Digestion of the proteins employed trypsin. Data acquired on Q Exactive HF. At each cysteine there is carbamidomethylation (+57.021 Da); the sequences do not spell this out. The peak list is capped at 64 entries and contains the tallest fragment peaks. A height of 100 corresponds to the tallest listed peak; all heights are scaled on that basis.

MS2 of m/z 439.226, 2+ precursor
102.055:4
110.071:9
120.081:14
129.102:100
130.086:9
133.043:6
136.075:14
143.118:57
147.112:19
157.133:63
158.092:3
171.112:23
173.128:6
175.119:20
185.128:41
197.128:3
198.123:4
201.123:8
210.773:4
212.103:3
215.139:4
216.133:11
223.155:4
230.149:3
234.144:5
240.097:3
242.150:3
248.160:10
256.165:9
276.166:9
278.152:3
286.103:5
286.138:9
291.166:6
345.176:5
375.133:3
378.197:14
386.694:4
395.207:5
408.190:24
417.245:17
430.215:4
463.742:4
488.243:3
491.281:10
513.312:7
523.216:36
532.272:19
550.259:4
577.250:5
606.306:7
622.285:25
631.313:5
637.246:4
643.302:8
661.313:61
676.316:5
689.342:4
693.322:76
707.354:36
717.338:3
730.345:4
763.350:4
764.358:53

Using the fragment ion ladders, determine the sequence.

Precursor: m/z 439.226; charge: 2+; neutral mass: 876.437 Da.

Stepping through the y ions from the C-terminus, beginning from water plus a proton (19.018):
y1 147.112: +128.094 = K
y2 248.160: +101.048 = T
y3 408.190: +160.030 = C(+57.02)
y4 523.216: +115.026 = D
y5 622.285: +99.069 = V
y6 693.322: +71.037 = A
y7 764.358: +71.036 = A
Step from the final y ion to the whole peptide (MH+): 113.09 = L/I

b ladder as read from the N-terminus, with a proton (1.007) as the base:
b2 185.128: +184.121 = a gap (could be A + L/I, in either order)
b3 256.165: +71.037 = A

We match the spectrum to LAAVDCTK, calculated mass 876.438 Da. The ladders do not distinguish L from I.

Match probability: 99%
Labelled peaks: 129.10: y1-H2O | 130.09: y1-NH3 | 133.04: imm. C(cam) | 147.11: y1 | 157.13: a2 | 185.13: b2 | 230.15: y2-H2O | 242.15: AAV internal | 248.16: y2 | 256.17: b3 | 286.14: AVD internal | 375.13: VDC internal | 408.19: y3 | 430.22: parent-H2O++ | 523.22: y4 | 622.29: y5 | 693.32: y6 | 764.36: y7